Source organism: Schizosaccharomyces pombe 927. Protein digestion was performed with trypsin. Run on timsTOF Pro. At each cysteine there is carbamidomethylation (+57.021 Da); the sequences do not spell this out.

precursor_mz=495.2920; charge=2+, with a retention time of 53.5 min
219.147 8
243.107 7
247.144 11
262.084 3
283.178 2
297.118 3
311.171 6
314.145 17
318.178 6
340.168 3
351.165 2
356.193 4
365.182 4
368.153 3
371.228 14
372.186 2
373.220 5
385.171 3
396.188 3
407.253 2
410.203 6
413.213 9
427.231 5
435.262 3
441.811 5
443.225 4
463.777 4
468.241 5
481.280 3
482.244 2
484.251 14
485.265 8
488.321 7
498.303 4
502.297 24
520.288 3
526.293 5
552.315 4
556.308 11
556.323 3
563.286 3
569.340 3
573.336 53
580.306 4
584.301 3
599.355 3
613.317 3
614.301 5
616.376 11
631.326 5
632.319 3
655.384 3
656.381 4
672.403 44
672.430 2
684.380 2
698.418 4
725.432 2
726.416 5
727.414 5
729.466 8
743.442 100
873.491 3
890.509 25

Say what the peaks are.
219.15: a2, 243.11: NQ internal, 247.14: b2, 314.15: ANQ internal, 318.18: b3, 356.19: NQI internal, 371.23: y3-NH3, 413.21: VANQ internal, 427.23: ANQI internal, 502.30: y4, 556.31: y5-NH3, 573.34: y5, 672.40: y6, 726.42: y7-NH3, 743.44: y7, 890.51: y8

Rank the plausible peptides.
#1 VFAVANQIK: 99%

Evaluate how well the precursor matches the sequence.
The calculated m/z equals 495.2926; accordingly, the error equals -1.1 ppm.

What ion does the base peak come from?
The identity of the m/z 743.442 peak is y7: the last 7 residues (AVANQIK), charge 1+.